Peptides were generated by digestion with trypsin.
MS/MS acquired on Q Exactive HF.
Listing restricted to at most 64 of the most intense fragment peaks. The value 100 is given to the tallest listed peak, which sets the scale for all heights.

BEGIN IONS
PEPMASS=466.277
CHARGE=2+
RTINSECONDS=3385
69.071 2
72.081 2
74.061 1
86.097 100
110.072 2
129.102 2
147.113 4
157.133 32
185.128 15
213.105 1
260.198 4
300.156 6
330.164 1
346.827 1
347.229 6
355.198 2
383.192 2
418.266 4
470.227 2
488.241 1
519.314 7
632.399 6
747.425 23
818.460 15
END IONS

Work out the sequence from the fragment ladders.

The 2+ precursor ion, m/z 466.277, has neutral mass 930.539 Da.

The y ladder begins at 19.018 (water plus a proton) and is read from the C-terminus:
y1 147.113: +128.095 = K
y2 260.198: +113.085 = L/I
y3 347.229: +87.031 = S
y4 418.266: +71.037 = A
y5 519.314: +101.048 = T
y6 632.399: +113.085 = L/I
y7 747.425: +115.026 = D
y8 818.460: +71.035 = A
Mass difference, last y ion to MH+: 113.09 = L/I

Reading the b ions from the N-terminus, with a proton (1.007) as the start:
b2 185.128: +184.121 = a gap consistent with A + L/I
b3 300.156: +115.028 = D

matched_peptide = IADLTASLK; calculated_mass = 930.539 Da. These steps cannot tell L from I.

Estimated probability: 0.99
Identified fragments: 74.061: T immonium, 86.097: L/I immonium, 129.102: y(1)-H2O, 147.113: y(1), 157.133: a(2), 185.128: b(2), 260.198: y(2), 300.156: b(3), 330.164: int(DLT), 347.229: y(3), 418.266: y(4), 519.314: y(5), 632.399: y(6), 747.425: y(7), 818.460: y(8)